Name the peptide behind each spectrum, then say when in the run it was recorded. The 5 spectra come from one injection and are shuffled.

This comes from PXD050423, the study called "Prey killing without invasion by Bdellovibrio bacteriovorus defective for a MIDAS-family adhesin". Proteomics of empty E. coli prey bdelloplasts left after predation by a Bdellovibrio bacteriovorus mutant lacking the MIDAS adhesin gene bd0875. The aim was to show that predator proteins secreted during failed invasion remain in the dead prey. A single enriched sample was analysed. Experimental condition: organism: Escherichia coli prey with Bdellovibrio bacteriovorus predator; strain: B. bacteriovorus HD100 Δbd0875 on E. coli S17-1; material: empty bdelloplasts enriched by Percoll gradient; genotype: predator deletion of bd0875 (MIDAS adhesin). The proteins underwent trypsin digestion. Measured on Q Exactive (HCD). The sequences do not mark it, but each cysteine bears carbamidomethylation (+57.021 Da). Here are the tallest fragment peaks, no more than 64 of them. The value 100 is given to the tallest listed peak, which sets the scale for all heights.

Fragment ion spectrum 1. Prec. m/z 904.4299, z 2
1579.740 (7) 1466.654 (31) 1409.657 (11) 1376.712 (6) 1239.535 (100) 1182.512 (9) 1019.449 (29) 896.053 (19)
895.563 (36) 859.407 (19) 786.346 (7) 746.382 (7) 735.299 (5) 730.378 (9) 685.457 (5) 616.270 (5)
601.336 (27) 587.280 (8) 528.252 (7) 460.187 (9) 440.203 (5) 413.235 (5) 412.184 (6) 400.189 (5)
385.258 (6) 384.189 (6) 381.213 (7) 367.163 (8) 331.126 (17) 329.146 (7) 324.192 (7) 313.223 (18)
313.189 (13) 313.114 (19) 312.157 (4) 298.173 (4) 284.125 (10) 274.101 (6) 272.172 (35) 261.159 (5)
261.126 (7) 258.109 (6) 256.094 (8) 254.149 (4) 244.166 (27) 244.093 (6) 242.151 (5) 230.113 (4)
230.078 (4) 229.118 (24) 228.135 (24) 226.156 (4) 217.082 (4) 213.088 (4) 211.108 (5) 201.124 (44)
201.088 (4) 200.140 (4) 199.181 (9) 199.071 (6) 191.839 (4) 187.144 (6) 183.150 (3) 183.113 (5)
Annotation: 272.172 y2 | 385.258 y3 | 601.336 y5 | 730.378 y6 | 859.407 y7 | 1019.449 y8 | 1182.512 y9 | 1239.535 y10 | 1409.657 y12 | 1466.654 y13 | 1579.740 y14 | 229.118 b2 | 211.108 b2-H2O | 324.192 b3-H2O | 381.213 b4-H2O | 201.124 a2 | 199.071 int(ES-H2O) | 217.082 int(ES) | 228.135 int(LGG)
Best candidate: EVLGGIGYCEESELPR (99%)
Elution time: 50.0 minutes

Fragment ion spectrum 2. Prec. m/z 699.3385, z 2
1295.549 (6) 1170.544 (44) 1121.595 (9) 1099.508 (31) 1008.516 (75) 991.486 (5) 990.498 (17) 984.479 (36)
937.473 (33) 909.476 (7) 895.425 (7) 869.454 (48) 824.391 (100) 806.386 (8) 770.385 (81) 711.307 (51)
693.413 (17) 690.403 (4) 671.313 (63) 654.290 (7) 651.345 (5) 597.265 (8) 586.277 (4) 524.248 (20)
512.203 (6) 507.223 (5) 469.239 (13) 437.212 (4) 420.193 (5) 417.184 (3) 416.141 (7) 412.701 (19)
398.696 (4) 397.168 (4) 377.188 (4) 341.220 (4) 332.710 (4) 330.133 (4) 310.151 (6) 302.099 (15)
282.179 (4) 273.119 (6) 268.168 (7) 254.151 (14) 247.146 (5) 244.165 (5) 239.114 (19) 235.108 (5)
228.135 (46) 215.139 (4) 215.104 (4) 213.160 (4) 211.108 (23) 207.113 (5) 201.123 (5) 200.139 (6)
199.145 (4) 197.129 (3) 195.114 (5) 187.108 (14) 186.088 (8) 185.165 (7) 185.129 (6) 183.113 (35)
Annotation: 437.212 y3 | 524.248 y4 | 671.313 y5 | 770.385 y6 | 869.454 y7 | 984.479 y8 | 1099.508 y9 | 1170.544 y10 | 228.135 b2 | 273.119 y2-NH3 | 420.193 y3-NH3 | 507.223 y4-NH3 | 654.290 y5-NH3 | 211.108 b2-NH3 | 397.168 b4-NH3 | 512.203 b5-NH3 | 200.139 a2 | 186.088 int(NA) | 187.108 int(DV-CO) | 199.145 int(VV) | 207.113 int(FS-CO) | 215.104 int(DV) | 235.108 int(FS) | 247.146 int(VF) | 302.099 int(ADD) | 330.133 int(DDV) | 416.141 int(NADD)
Best candidate: LNADDVVFSFDR (99%)
Elution time: 72.8 minutes

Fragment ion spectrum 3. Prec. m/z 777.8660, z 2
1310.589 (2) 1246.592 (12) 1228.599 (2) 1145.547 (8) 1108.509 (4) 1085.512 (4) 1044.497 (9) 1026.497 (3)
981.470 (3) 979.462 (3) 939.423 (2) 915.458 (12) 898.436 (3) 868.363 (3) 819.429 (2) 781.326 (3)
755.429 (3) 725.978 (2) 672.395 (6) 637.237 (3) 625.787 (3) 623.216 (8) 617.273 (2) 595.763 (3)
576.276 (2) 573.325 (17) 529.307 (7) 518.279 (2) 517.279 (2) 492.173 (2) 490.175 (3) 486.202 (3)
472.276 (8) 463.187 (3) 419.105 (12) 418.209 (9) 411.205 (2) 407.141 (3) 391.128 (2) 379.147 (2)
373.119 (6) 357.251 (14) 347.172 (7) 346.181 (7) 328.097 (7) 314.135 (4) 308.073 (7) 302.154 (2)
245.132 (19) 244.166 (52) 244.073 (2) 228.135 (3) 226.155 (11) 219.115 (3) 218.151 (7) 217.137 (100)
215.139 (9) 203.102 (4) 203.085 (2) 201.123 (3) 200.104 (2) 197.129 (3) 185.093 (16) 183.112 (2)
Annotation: 244.166 y2 | 357.251 y3 | 472.276 y4 | 573.325 y5 | 672.395 y6 | 819.429 y7 | 979.462 y8 | 1108.509 y9 | 1310.589 y11 | 245.132 b2 | 346.181 b3 | 576.276 b5 | 226.155 y2-H2O | 755.429 y7-CH4SO | 915.458 y8-CH4SO | 1145.547 y10-CH4SO | 217.137 a2 | 183.112 int(VT-H2O) | 185.093 int(TT-H2O) | 197.129 int(IT-H2O) | 201.123 int(VT) | 203.102 int(TT) | 215.139 int(IT) | 308.073 int(CM[Oxidation]) | 373.119 int(TEC-H2O) | 391.128 int(TEC) | 407.141 int(CM[Oxidation]V) | 463.187 int(M[Oxidation]VTD) | 492.173 int(TTEC)
Best candidate: MITTECM[Oxidation]VTDLPK (99%)
Elution time: 27.5 minutes

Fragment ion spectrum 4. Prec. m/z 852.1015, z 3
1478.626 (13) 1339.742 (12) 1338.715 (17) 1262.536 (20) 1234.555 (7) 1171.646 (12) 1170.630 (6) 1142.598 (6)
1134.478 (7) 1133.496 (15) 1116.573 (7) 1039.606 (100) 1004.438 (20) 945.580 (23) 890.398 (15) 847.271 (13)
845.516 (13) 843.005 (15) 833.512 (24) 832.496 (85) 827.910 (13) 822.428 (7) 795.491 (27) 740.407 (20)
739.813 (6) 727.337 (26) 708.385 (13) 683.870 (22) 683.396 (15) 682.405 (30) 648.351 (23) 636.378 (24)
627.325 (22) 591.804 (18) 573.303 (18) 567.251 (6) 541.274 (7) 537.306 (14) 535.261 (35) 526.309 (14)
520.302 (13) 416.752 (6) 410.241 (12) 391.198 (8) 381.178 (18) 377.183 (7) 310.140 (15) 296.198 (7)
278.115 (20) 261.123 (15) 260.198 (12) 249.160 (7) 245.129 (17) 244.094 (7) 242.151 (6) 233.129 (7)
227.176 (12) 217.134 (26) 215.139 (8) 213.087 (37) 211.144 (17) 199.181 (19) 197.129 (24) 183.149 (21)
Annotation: 260.198 y2 | 537.306 y4 | 636.378 y5 | 832.496 y7 | 416.752 y7++ | 945.580 y8 | 541.274 b5 | 727.337 b7 | 890.398 b8 | 1004.438 b9 | 1133.496 b10 | 567.251 b10++ | 1262.536 b11 | 1478.626 b13-H2O | 739.813 b13-H2O++ | 296.198 int(PVV) | 377.183 int(VNY) | 391.198 int(NYL) | 410.241 int(PVVN) | 573.303 int(PVVNY)
Best candidate: GRPTEGEYNEEFSLLPVVNYLK (99%)
Elution time: 94.4 minutes

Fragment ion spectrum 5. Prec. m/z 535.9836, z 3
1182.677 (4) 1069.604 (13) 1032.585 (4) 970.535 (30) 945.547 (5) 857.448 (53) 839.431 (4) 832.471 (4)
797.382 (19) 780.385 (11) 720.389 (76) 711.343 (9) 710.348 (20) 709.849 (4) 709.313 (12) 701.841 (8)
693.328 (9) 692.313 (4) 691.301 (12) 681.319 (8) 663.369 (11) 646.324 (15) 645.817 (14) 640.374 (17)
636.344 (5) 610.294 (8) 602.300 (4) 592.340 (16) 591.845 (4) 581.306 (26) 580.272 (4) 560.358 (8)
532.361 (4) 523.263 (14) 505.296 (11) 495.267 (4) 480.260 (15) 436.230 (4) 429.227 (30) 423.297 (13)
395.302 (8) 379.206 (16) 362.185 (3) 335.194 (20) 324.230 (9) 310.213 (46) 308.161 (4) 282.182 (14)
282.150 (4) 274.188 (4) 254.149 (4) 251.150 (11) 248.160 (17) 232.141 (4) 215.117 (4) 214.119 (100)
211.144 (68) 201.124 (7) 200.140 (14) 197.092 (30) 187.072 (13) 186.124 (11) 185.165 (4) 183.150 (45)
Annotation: 248.160 y2 | 335.194 y3 | 505.296 y5 | 663.369 y7 | 720.389 y8 | 857.448 y9 | 429.227 y9++ | 970.535 y10 | 1069.604 y11 | 1182.677 y12 | 591.845 y12++ | 640.374 y13++ | 214.119 b2 | 839.431 y9-H2O | 197.092 b2-NH3 | 186.124 a2 | 183.150 int(LP-CO) | 201.124 int(LS) | 211.144 int(LP) | 251.150 int(LH) | 310.213 int(PLV) | 324.230 int(LPL) | 423.297 int(LPLV) | 560.358 int(PLVLH)
Best candidate: VNLPLVLHGASGLSTK (99%)
Elution time: 45.0 minutes